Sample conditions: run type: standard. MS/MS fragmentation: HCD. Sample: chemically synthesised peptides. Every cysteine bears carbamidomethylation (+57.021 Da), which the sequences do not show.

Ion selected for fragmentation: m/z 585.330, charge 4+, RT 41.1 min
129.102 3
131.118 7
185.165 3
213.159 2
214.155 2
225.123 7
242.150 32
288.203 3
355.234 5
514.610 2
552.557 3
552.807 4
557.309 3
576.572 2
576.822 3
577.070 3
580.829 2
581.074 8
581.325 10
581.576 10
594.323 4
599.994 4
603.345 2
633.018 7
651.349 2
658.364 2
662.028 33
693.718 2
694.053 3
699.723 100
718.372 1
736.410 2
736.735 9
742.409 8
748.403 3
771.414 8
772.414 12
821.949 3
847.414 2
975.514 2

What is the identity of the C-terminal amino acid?
The residue is arginine (R).

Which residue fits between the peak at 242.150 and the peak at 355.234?
They sit 113.084 apart, and that matches leucine or isoleucine (L/I) (residue mass 113.084).

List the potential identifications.
LQLSVQKPEQVIKEDVSELR
Certainty: near certain

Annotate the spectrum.
288.203 [y2], 603.345 [y5], 718.372 [y6], 847.414 [y7], 975.514 [y8], 658.364 [y11++], 771.414 [y13++], 514.610 [y13+++], 557.309 [y14+++], 599.994 [y15+++], 633.018 [y16+++], 662.028 [y17+++], 699.723 [y18+++], 742.409 [y19+++], 242.150 [b2], 355.234 [b3], 225.123 [b2-NH3], 214.155 [a2], 580.829 [parent-H2O++++], 581.074 [parent-NH3++++], 185.165 [internal VI-CO], 213.159 [internal VI], 581.325 [parent-NH3++++ isotope], 581.576 [parent-NH3++++ 2nd isotope]